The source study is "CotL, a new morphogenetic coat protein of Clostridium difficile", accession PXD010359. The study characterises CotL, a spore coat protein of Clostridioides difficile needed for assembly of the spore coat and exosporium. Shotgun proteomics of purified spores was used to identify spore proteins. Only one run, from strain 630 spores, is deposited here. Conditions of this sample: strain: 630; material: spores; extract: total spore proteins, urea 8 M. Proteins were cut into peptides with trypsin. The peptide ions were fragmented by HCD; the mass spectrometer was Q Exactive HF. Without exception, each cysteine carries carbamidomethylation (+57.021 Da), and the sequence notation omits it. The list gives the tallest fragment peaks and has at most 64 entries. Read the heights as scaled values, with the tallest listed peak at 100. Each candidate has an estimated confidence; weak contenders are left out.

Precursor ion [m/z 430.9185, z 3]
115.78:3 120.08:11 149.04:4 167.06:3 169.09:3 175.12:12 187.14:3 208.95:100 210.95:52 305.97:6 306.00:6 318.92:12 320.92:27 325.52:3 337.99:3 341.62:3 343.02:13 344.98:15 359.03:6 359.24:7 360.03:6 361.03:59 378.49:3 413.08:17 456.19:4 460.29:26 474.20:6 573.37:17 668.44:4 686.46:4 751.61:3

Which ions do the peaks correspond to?
120.08: F immonium
175.12: y1
359.24: y3
460.29: y4
474.20: b4-H2O
573.37: y5
668.44: y6-H2O
686.46: y6

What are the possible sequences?
ENFTLLLTAIR [confident]

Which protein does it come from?
Peroxiredoxin (cotE, Q18BV5), residues 501 to 511.